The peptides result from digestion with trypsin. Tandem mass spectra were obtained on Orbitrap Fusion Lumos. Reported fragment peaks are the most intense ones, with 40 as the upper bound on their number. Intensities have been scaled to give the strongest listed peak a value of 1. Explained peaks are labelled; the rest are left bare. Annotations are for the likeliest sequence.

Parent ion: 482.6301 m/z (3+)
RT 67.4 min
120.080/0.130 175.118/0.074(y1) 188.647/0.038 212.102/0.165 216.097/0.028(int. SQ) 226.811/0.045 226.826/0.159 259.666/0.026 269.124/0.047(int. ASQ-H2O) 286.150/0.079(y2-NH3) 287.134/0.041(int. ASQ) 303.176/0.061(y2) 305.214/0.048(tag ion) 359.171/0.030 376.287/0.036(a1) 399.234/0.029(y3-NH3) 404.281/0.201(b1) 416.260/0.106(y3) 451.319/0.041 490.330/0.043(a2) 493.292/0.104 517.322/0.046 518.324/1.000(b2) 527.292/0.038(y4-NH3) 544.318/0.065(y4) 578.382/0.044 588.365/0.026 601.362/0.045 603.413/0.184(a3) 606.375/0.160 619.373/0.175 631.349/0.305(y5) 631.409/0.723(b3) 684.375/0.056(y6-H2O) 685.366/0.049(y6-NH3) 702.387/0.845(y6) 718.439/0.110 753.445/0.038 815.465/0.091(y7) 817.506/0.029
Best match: (tmtpro)-VNLIASQIQR
Probability: 99%
Modified residues: a TMTpro tag on the N-terminus
Chemical formula: C57[13C]7H113N17[15N]2O18
Mass error: -0.1 ppm
Intensity explained: 75%
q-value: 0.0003
Observed mass: 1444.868 Da